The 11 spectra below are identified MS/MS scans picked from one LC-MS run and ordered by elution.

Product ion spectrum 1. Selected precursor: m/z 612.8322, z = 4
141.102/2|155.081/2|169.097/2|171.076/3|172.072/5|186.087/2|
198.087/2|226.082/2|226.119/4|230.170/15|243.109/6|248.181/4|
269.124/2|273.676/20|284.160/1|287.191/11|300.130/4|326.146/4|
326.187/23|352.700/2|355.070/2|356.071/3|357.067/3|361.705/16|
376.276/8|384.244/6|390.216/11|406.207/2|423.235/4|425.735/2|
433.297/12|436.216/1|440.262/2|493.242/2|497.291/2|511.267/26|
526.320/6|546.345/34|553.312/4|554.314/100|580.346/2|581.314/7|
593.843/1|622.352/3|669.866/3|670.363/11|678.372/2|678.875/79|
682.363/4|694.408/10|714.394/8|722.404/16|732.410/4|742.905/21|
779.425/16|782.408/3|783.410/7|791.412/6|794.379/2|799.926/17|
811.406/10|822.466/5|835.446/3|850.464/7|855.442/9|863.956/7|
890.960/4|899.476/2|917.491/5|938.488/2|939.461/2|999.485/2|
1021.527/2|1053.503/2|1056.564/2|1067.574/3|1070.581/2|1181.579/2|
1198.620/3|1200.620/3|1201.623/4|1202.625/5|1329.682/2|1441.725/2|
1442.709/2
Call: [+229.1629]-GPP[+15.9949]GPAGANGAP[+15.9949]GLRGGAGEP[+15.9949]GK[+229.1629]
ID confidence: 90%
Also possible: none close
Monoisotopic mass: 2447.2923 Da
Neutral mass: 2447.300 Da
Peak annotations: int. PA-CO = 141.10, int. GP = 155.08, int. PA = 169.10, int. P[+15.9949]G = 171.08, int. NG = 172.07, int. AN = 186.09, int. GPA = 226.12, intact tag = 230.17, int. GAN = 243.11, y3++ = 273.68, int. P[+15.9949]GL = 284.16, b1+ = 287.19, int. GANG = 300.13, y1+ = 376.28, b2+ = 384.24, y2+ = 433.30, int. PP[+15.9949]GPA = 436.22, int. P[+15.9949]GLR = 440.26, int. PP[+15.9949]GPAG = 493.24, b3+ = 497.29, a4+ = 526.32, y3+ = 546.35, b4+ = 554.31, y10++ = 593.84, y11++ = 622.35, y12-H2O++ = 669.87, y12-NH3++ = 670.36, y12++ = 678.88, a6+ = 694.41, y13++ = 714.39, b6+ = 722.40, y5+ = 732.41, y14++ = 742.91, b7+ = 779.43, y15-NH3++ = 791.41, y15++ = 799.93, a8+ = 822.47, y16++ = 835.45, b8+ = 850.46, y17-NH3++ = 855.44, y17++ = 863.96, y18-NH3++ = 890.96, y18++ = 899.48, y8+ = 917.49, b10+ = 1021.53, y9-NH3+ = 1056.56

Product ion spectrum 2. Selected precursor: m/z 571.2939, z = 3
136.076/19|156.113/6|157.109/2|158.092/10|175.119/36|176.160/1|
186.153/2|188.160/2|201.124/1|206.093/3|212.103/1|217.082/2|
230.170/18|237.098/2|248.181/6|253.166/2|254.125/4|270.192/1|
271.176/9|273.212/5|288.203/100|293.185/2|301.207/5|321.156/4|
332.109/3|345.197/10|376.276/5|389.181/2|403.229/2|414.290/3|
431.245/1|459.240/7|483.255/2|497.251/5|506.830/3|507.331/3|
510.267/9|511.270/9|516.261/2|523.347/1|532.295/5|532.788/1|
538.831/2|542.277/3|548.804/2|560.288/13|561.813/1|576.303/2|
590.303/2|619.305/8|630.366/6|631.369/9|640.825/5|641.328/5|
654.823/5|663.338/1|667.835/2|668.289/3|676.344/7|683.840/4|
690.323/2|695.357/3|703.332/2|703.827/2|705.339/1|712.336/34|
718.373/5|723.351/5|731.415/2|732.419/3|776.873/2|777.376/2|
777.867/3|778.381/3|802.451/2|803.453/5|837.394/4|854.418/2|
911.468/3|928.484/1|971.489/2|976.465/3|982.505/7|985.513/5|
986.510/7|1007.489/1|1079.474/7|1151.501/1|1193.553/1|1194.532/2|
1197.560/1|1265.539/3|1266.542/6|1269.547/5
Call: [+229.1629]-DNTYNRVSEDLR with an M+1 precursor
ID confidence: 99%
Also possible: none close
Monoisotopic mass: 1709.8536 Da
Neutral mass: 1710.860 Da (M+1 peak)
Peak annotations: imm(Y) = 136.08, y1-H2O+ = 157.11, y1-NH3+ = 158.09, y1+ = 175.12, int. SE = 217.08, intact tag = 230.17, y2-H2O+ = 270.19, y2-NH3+ = 271.18, y2+ = 288.20, int. SED = 332.11, b1+ = 345.20, y3+ = 403.23, a2+ = 431.25, b2+ = 459.24, b6++ = 497.25, a3+ = 532.30, b3-H2O+ = 542.28, b3+ = 560.29, b8++ = 590.30, y5+ = 619.31, b9++ = 654.82, y11++ = 683.84, a4+ = 695.36, b10-H2O++ = 703.33, b10-NH3++ = 703.83, b4-H2O+ = 705.34, b10++ = 712.34, y6+ = 718.37, b4+ = 723.35, b5+ = 837.39, y8-NH3+ = 971.49, b6-NH3+ = 976.47

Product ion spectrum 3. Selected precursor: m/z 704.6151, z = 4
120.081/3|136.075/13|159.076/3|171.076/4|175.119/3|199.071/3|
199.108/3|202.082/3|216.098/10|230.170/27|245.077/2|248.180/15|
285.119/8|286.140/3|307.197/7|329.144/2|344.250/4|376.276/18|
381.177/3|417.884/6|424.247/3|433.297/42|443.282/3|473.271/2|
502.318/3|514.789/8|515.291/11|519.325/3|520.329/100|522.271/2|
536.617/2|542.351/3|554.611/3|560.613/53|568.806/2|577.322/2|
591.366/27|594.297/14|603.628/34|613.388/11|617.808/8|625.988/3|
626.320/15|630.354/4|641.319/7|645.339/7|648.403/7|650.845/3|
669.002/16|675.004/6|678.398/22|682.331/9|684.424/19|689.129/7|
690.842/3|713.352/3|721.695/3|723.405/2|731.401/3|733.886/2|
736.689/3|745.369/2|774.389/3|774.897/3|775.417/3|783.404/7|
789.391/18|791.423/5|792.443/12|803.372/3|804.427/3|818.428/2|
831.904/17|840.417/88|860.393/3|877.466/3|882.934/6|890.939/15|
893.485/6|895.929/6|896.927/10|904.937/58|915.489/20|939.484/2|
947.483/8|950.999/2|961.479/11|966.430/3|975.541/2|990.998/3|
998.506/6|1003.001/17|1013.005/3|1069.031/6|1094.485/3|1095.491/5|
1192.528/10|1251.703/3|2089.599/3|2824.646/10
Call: [+229.1629]-RHAEQERDELADEITNSASGK[+229.1629] with an M+1 precursor
ID confidence: 99%
Also possible: none close
Monoisotopic mass: 2813.4310 Da
Neutral mass: 2814.431 Da (M+1 peak)
Peak annotations: int. SA = 159.08, int. NS = 202.08, int. TN = 216.10, intact tag = 230.17, int. DE = 245.08, int. AEQ = 329.14, y1+ = 376.28, b8+++ = 417.88, y2+ = 433.30, y3-H2O+ = 502.32, y3+ = 520.33, b11+++ = 522.27, b12+++ = 560.61, b7++ = 568.81, y4+ = 591.37, b13+++ = 603.63, b8-NH3++ = 617.81, b8++ = 626.32, b14+++ = 641.32, b15+++ = 675.00, y5+ = 678.40, b9-NH3++ = 682.33, b9++ = 690.84, b4+ = 723.41, b11-NH3++ = 774.39, b11-NH3++ 13C = 774.90, y6-NH3+ = 775.42, y6+ = 792.44, b12-NH3++ = 831.90, b12++ = 840.42, y7+ = 893.49, b13-H2O++ = 895.93, b13++ = 904.94, b14++ = 961.48, b15-H2O++ = 1003.00, b16++ = 1069.03

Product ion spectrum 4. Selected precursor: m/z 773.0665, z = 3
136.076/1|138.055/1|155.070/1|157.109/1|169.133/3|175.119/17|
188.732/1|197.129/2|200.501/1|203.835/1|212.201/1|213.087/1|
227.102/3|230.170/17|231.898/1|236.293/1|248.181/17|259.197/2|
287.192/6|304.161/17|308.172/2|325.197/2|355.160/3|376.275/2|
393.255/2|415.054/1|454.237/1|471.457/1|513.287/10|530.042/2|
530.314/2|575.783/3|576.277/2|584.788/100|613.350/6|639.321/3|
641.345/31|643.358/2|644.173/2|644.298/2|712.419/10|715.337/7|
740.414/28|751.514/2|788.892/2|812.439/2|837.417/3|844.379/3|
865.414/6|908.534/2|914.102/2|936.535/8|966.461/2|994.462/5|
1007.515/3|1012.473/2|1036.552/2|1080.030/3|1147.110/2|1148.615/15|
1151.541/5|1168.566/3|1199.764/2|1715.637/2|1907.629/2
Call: [+229.1629]-GPEQVPVPDPAREAGGPEER with an M+1 precursor
ID confidence: 99%
Also possible: none close
Monoisotopic mass: 2315.1709 Da
Neutral mass: 2316.178 Da (M+1 peak)
Peak annotations: y1-H2O+ = 157.11, int. VP-CO = 169.13, y1+ = 175.12, int. VP = 197.13, int. PD = 213.09, int. PE = 227.10, intact tag = 230.17, a1+ = 259.20, b1+ = 287.19, y2+ = 304.16, int. PAR = 325.20, int. PEQ = 355.16, b3+ = 513.29, y11-H2O++ = 575.78, y11-NH3++ = 576.28, y11++ = 584.79, a4+ = 613.35, b4+ = 641.35, y6+ = 644.30, a5+ = 712.42, y7+ = 715.34, b5+ = 740.41, y15++ = 788.89, y8+ = 844.38, a7+ = 908.53, b7+ = 936.54, b9+ = 1148.62, y11-NH3+ = 1151.54, y11+ = 1168.57

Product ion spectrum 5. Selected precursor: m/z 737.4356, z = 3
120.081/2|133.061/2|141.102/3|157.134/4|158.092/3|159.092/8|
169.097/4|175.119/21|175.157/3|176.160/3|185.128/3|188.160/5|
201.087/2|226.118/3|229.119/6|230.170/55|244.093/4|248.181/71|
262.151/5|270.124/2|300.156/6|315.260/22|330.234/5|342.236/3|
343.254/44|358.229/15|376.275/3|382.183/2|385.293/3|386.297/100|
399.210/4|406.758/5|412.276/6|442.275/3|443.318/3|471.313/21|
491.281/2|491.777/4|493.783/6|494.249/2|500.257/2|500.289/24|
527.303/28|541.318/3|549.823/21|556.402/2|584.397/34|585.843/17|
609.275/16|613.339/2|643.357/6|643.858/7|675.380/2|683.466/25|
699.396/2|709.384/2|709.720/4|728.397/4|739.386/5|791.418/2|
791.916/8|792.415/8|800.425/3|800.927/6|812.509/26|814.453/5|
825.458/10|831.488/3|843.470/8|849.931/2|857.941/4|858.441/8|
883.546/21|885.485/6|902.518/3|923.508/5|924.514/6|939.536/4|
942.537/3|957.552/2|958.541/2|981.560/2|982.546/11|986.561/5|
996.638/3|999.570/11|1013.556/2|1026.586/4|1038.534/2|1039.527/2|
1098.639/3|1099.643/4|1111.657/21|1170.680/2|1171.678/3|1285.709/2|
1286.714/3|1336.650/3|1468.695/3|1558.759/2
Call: [+229.1629]-QLLVEAIDVPAGTATLGRR with an M+1 precursor
ID confidence: 99%
Also possible: none close
Monoisotopic mass: 2208.2793 Da
Neutral mass: 2209.285 Da (M+1 peak)
Peak annotations: y1-NH3+ = 158.09, y1+ = 175.12, int. PAG = 226.12, intact tag = 230.17, int. VEA = 300.16, a1+ = 330.23, b1+ = 358.23, a2+ = 443.32, b2+ = 471.31, y10-H2O++ = 491.28, y10-NH3++ = 491.78, y10++ = 500.29, y11++ = 549.82, a3+ = 556.40, b3+ = 584.40, b4+ = 683.47, y14++ = 699.40, b5+ = 812.51, y8-NH3+ = 814.45, y8+ = 831.49, b6+ = 883.55, y9-NH3+ = 885.49, y9+ = 902.52, y10-H2O+ = 981.56, y10-NH3+ = 982.55, b7+ = 996.64, y10+ = 999.57, y11+ = 1098.64, y11+ 13C = 1099.64, b8+ = 1111.66

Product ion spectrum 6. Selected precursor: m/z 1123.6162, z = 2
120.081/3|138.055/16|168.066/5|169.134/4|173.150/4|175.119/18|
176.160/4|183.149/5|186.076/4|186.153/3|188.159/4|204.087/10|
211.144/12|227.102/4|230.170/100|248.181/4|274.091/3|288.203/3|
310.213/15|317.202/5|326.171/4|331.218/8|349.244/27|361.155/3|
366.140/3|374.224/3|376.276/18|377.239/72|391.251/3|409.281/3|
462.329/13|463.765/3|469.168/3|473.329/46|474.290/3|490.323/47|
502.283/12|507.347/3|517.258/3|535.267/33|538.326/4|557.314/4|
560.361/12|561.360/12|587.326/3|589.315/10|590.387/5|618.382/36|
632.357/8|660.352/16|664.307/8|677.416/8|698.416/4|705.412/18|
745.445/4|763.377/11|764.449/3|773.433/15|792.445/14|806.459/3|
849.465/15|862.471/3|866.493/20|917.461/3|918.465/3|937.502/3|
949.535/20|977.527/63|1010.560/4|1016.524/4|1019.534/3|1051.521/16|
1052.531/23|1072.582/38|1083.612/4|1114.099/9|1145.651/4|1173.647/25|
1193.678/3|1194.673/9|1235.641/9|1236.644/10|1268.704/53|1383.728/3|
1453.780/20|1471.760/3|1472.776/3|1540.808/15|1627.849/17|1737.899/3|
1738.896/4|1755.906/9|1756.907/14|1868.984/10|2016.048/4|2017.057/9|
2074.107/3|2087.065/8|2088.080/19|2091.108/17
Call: [+229.1629]-FIQSSGQPVPLVVESC[+57.0215]IR with an M+1 precursor
ID confidence: 99%
Also possible: none close
Monoisotopic mass: 2244.2139 Da
Neutral mass: 2245.218 Da (M+1 peak)
Peak annotations: imm(F) = 120.08, y1+ = 175.12, int. PL-CO = 183.15, int. PL = 211.14, intact tag = 230.17, y2+ = 288.20, int. VPL = 310.21, a1+ = 349.24, int. SC[+57.0215]I = 361.16, b1+ = 377.24, int. VPLV = 409.28, a2+ = 462.33, b2+ = 490.32, y4-H2O+ = 517.26, y4+ = 535.27, int. PLVVE = 538.33, a3+ = 590.39, b3+ = 618.38, y5+ = 664.31, a4+ = 677.42, b4+ = 705.41, y6+ = 763.38, a5+ = 764.45, b5+ = 792.45, b6+ = 849.47, a7+ = 949.54, b7+ = 977.53, y9+ = 1072.58, p-H2O++ = 1114.10, a9+ = 1145.65, b9+ = 1173.65, y11+ = 1268.70, y13+ = 1453.78, y14+ = 1540.81, y15+ = 1627.85, y16-H2O+ = 1737.90, y16-H2O+ 13C = 1738.90, y16+ = 1755.91, y16+ 13C = 1756.91, y17+ = 1868.98

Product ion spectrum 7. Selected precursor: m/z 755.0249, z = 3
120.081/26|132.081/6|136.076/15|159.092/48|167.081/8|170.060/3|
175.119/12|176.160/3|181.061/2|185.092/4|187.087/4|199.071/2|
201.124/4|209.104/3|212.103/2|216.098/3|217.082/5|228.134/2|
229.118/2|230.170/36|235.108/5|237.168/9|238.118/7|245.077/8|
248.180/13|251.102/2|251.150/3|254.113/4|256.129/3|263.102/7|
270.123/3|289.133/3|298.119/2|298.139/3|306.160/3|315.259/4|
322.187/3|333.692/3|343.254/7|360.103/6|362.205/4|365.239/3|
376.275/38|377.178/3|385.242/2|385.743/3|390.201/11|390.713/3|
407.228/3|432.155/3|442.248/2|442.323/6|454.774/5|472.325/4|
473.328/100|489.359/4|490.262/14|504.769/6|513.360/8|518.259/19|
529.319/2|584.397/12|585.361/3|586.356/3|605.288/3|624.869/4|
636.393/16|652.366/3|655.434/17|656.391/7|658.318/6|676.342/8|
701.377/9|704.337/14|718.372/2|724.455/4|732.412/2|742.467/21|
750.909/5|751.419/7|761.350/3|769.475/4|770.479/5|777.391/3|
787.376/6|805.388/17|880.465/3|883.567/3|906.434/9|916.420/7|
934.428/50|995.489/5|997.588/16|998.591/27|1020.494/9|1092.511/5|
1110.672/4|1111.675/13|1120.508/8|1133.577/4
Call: [+229.1629]-C[+57.0215]QWTEWFDEDYPK[+229.1629] with an M+1 precursor
ID confidence: 99%
Also possible: none close
Monoisotopic mass: 2261.0505 Da
Neutral mass: 2262.053 Da (M+1 peak)
Peak annotations: imm(F) = 120.08, imm(Y) = 136.08, imm(W) = 159.09, int. DE-CO = 217.08, intact tag = 230.17, int. FD-CO = 235.11, y2++ = 237.17, int. DE = 245.08, int. FD = 263.10, int. DED = 360.10, a1+ = 362.21, y1+ = 376.28, b1+ = 390.20, y2+ = 473.33, a2+ = 490.26, b2+ = 518.26, y3+ = 636.39, a3+ = 676.34, b3+ = 704.34, y4+ = 751.42, a4+ = 777.39, b4-H2O+ = 787.38, b4+ = 805.39, y5+ = 880.47, a5+ = 906.43, b5-H2O+ = 916.42, b5+ = 934.43, y6+ = 995.49, a6+ = 1092.51, b6+ = 1120.51

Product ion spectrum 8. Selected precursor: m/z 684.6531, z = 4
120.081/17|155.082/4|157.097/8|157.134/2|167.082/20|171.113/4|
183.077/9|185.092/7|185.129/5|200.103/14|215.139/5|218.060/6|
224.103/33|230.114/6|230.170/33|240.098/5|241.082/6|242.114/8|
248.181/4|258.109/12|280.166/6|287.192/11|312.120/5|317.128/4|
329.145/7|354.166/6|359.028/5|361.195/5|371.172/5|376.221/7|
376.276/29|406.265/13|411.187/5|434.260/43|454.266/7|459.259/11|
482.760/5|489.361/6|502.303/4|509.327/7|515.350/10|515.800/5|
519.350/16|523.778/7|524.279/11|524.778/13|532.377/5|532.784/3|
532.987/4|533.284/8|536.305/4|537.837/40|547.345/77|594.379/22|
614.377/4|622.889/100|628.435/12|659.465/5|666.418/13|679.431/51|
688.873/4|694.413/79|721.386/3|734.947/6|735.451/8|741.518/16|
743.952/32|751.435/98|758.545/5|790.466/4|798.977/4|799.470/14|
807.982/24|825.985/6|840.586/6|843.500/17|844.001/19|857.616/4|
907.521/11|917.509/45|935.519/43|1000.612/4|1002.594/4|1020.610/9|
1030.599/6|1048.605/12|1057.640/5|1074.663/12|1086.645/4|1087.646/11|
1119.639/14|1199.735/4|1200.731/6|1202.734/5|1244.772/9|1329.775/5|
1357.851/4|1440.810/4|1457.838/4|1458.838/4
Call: [+229.1629]-GFLFGPSLAQELGLGC[+57.0215]VLIRK[+229.1629] with an M+2 precursor
ID confidence: 99%
Also possible: none close
Monoisotopic mass: 2732.5817 Da
Neutral mass: 2734.583 Da (M+2 peak)
Peak annotations: imm(F) = 120.08, int. GP = 155.08, int. PS-CO = 157.10, int. LA-CO = 157.13, int. PS-H2O = 167.08, int. LG = 171.11, int. PS = 185.09, int. LA = 185.13, int. AQ = 200.10, int. GC[+57.0215] = 218.06, int. GPS-H2O = 224.10, int. QE-CO = 230.11, intact tag = 230.17, int. QE-H2O = 240.10, int. GPS = 242.11, int. QE = 258.11, b1+ = 287.19, int. GC[+57.0215]V = 317.13, int. AQE = 329.15, y1+ = 376.28, a2+ = 406.27, b2+ = 434.26, y6++ = 509.33, y2-NH3+ = 515.35, a3+ = 519.35, y2+ = 532.38, y7++ = 537.84, b3+ = 547.35, y8++ = 594.38, y9-NH3++ = 614.38, y9++ = 622.89, y3-NH3+ = 628.44, a4+ = 666.42, y10++ = 679.43, b4+ = 694.41, y11-H2O++ = 734.95, y11-H2O++ 13C = 735.45, y4-NH3+ = 741.52, y11++ = 743.95, b5+ = 751.44, y4+ = 758.55, y12-H2O++ = 798.98, y12-NH3++ = 799.47, y12++ = 807.98, y5-NH3+ = 840.59, y13++ = 843.50, y13++ 13C = 844.00, y5+ = 857.62, a7+ = 907.52, b7-H2O+ = 917.51, b7+ = 935.52, y6-NH3+ = 1000.61, a8+ = 1020.61, b8-H2O+ = 1030.60, b8+ = 1048.61, y7-NH3+ = 1057.64, y7+ = 1074.66, b9+ = 1119.64, y9+ = 1244.77, y10+ = 1357.85

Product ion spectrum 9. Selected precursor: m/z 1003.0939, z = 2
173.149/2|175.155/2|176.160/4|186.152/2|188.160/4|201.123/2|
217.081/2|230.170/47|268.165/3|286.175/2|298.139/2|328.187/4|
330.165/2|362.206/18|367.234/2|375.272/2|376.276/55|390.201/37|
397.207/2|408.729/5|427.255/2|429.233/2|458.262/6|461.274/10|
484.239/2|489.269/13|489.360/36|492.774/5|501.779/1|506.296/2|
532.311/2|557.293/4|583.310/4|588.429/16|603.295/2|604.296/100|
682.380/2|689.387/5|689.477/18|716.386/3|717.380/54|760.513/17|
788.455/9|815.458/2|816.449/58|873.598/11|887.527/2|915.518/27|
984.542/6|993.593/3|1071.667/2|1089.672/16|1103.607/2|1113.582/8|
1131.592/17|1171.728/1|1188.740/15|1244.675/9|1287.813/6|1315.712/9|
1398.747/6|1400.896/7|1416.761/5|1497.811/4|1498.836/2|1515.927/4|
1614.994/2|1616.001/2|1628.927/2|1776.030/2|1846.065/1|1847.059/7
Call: [+229.1629]-C[+57.0215]VDLVVSELATVIK[+229.1629] with an M+1 precursor
ID confidence: 99%
Also possible: none close
Monoisotopic mass: 2003.1742 Da
Neutral mass: 2004.173 Da (M+1 peak)
Peak annotations: int. TV = 201.12, int. SE = 217.08, intact tag = 230.17, int. VVS-H2O = 268.17, int. VVS = 286.18, int. VDL = 328.19, int. SEL = 330.17, a1+ = 362.21, y1+ = 376.28, b1+ = 390.20, int. VDLV = 427.26, int. VSEL = 429.23, a2+ = 461.27, b2+ = 489.27, y2+ = 489.36, y3+ = 588.43, b3+ = 604.30, a4+ = 689.39, y4+ = 689.48, b4+ = 717.38, y5+ = 760.51, a5+ = 788.46, b5+ = 816.45, y6+ = 873.60, a6+ = 887.53, b6+ = 915.52, b7-H2O+ = 984.54, p-H2O++ = 993.59, y8-H2O+ = 1071.67, y8+ = 1089.67, b8-H2O+ = 1113.58, b8+ = 1131.59, y9+ = 1188.74, b9+ = 1244.68, y10+ = 1287.81, b10+ = 1315.71, b11-H2O+ = 1398.75, y11+ = 1400.90, b11+ = 1416.76, b12-H2O+ = 1497.81, y12+ = 1515.93, y13+ = 1614.99, y13+ 13C = 1616.00, b13+ = 1628.93

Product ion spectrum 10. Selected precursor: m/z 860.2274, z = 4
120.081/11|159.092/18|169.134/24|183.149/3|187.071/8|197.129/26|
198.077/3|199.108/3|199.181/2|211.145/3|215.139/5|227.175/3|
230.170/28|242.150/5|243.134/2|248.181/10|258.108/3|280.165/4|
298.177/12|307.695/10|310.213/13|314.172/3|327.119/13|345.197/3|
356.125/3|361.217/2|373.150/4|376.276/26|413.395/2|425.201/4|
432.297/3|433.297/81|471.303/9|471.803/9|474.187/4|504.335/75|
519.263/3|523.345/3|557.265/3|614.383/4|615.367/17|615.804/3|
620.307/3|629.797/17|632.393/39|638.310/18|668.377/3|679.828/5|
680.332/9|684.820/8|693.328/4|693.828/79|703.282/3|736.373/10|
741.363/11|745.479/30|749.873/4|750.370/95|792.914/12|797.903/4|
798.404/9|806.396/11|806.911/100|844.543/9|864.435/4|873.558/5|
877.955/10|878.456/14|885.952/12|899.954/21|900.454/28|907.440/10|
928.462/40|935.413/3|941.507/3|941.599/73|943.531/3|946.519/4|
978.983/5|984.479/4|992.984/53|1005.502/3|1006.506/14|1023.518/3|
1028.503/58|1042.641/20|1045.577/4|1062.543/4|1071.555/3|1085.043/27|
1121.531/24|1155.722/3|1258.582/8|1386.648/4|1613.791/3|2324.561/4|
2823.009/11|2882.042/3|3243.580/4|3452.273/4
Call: [+229.1629]-DSSTWTVDHQLLWGEALLITPVLQAGK[+229.1629] with an M+1 precursor
ID confidence: 99%
Also possible: none close
Monoisotopic mass: 3435.8808 Da
Neutral mass: 3436.880 Da (M+1 peak)
Peak annotations: imm(W) = 159.09, int. PV-CO = 169.13, int. GE = 187.07, int. PV = 197.13, int. TP = 199.11, int. LL-CO = 199.18, int. IT = 215.14, int. LL = 227.18, intact tag = 230.17, int. QL = 242.15, int. GEA = 258.11, int. TPV-H2O = 280.17, int. TPV = 298.18, int. PVL = 310.21, int. EAL = 314.17, b1+ = 345.20, int. WGE = 373.15, y1+ = 376.28, y2+ = 433.30, y7++ = 471.30, y7++ 13C = 471.80, y3+ = 504.34, b3+ = 519.26, y4-H2O+ = 614.38, y4-NH3+ = 615.37, b4+ = 620.31, b9++ = 629.80, y4+ = 632.39, b10-H2O++ = 684.82, b10++ = 693.83, b11-H2O++ = 741.36, y5+ = 745.48, b11++ = 750.37, b12-H2O++ = 797.90, b12-NH3++ = 798.40, b5+ = 806.40, b12++ = 806.91, y6+ = 844.54, b13++ = 899.95, b13++ 13C = 900.45, b6+ = 907.44, b14++ = 928.46, y7+ = 941.60, b15-NH3++ = 984.48, b15++ = 992.98, b7+ = 1006.51, b16++ = 1028.50, y8+ = 1042.64, b17++ = 1085.04, b8+ = 1121.53, y9+ = 1155.72, b9+ = 1258.58, b10+ = 1386.65

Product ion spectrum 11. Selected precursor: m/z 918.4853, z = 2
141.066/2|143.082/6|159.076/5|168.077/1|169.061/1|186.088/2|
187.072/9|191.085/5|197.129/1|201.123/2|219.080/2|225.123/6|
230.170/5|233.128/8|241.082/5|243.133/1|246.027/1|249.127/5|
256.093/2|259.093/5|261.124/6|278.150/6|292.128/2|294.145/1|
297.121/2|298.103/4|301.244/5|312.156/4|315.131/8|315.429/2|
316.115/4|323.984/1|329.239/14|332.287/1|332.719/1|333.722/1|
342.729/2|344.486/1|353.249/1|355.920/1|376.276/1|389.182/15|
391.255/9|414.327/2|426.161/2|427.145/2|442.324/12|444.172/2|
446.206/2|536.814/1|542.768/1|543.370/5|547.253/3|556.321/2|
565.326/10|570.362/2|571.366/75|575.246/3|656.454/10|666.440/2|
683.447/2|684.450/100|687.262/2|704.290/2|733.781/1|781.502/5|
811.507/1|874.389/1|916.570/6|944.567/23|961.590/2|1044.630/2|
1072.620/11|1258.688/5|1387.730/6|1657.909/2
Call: [+229.1629]-VLELPYQGEELSMV
ID confidence: 99%
Also possible: none close
Monoisotopic mass: 1834.9589 Da
Neutral mass: 1834.956 Da
Specificity: one end was not made by the enzyme
Peak annotations: int. GE-CO = 159.08, int. GE-H2O = 169.06, int. QG = 186.09, int. GE = 187.07, int. SM-CO = 191.09, int. LS = 201.12, int. SM = 219.08, int. LE-H2O = 225.12, intact tag = 230.17, int. PY-CO = 233.13, int. EE-H2O = 241.08, int. LE = 243.13, y2+ = 249.13, int. EE = 259.09, int. PY = 261.12, int. YQ = 292.13, int. QGE-H2O = 297.12, int. GEE-H2O = 298.10, a1+ = 301.24, int. QGE = 315.13, int. GEE = 316.12, b1+ = 329.24, int. PYQ = 389.18, a2+ = 414.33, b2+ = 442.32, int. QGEE = 444.17, int. PYQG = 446.21, a3+ = 543.37, b3+ = 571.37, int. PYQGE = 575.25, a4+ = 656.45, b4-H2O+ = 666.44, b4+ = 684.45, int. PYQGEE = 704.29, b5+ = 781.50, a6+ = 916.57, b6+ = 944.57, a7+ = 1044.63, b7+ = 1072.62, b9+ = 1258.69, b10+ = 1387.73

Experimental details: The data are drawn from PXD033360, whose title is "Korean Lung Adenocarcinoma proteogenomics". Species sampled: Homo sapiens. Sample details: material: lung tissue; clinical group: never-smoker lung adenocarcinoma without EGFR or ALK alteration; extract: tryptic peptides, high-pH reversed-phase fraction, global proteome; fraction: 11. The digesting enzyme was trypsin. Acquired on Q Exactive with HCD.